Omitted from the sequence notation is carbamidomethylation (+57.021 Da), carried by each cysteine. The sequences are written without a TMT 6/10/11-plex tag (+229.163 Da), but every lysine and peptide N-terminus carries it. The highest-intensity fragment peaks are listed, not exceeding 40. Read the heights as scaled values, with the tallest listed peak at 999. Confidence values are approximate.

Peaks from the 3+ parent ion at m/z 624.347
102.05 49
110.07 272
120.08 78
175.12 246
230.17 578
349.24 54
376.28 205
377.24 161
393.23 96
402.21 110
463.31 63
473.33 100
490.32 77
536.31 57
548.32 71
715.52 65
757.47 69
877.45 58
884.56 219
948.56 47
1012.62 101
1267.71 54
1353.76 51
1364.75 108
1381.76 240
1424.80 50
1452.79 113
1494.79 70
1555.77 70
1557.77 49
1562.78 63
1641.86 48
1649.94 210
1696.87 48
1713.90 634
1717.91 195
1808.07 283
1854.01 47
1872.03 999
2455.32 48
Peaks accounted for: 102.05 is immonium E; 120.08 is immonium F; 175.12 is y1; 230.17 is tag ion; 349.24 is a1; 377.24 is b1; 402.21 is y3-NH3; 877.45 is y8; 1267.71 is b7; 1353.76 is a8; 1381.76 is b8; 1424.80 is a9; 1452.79 is b9; 1494.79 is y11
Candidate: FMKEATTNAPFR
Est. probability: 0.99
Theoretical neutral mass: 1870.0177 Da
Cleavages seen: 6 of 11
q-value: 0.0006
From protein: Leukocyte elastase inhibitor (SERPINB1, P30740)
Measured neutral mass: 1870.019 Da

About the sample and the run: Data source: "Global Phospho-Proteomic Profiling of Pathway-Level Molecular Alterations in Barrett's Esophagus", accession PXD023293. In terms of species, the sample is from Homo sapiens. Sample details: material: esophageal biopsy; multiplexed: Barrett's esophagus, paired adjacent normal and non-Barrett's control biopsies. Digested with trypsin. Which instrument? Q Exactive HF-X. The software merged each recognised isotope cluster into one peak at charge 1.